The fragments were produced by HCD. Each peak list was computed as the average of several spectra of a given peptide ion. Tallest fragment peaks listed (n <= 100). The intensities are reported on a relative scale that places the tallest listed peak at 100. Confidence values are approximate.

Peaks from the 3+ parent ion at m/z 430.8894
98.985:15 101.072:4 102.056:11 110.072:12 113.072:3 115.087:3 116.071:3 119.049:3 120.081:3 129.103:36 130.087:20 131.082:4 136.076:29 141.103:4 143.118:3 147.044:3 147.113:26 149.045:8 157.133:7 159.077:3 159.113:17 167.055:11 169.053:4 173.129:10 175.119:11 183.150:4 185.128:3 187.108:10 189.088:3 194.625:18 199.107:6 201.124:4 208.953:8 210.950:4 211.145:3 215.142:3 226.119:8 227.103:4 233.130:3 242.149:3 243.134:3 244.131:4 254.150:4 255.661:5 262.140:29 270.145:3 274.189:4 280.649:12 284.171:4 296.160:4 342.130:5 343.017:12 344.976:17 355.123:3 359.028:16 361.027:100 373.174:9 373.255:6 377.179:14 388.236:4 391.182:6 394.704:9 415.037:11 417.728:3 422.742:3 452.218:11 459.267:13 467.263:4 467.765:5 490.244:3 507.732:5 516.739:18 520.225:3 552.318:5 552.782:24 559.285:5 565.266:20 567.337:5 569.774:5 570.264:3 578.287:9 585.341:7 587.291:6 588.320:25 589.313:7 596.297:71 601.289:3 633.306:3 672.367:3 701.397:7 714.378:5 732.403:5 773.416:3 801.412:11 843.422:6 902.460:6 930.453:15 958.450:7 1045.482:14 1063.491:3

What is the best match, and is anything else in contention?
VSTVRDIEEDK - very high

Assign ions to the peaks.
596.297: y(10)++, 129.103: y(1)-H2O+, 262.140: y(2)+, 147.113: y(1)+, 552.782: y(9)++, 130.087: y(1)-NH3+, 159.113: a(2)+, 102.056: imm E, 187.108: b(2)+, 373.174: y(3)-H2O+, 587.291: y(10)-H2O++, 391.182: y(3)+, 244.131: y(2)-H2O+, 633.306: y(5)+, 270.145: b(3)-H2O+, 520.225: y(4)+

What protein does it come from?
Cytoskeleton protein RodZ (rodZ, P27434), residues 41 to 51.

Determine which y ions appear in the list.
y1, y2, y3, y4, y5, y9 and y10.

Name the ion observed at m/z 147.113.
The signal at m/z 147.113 is annotated y(1)+: the last residue (K), charge 1+.

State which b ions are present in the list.
b2.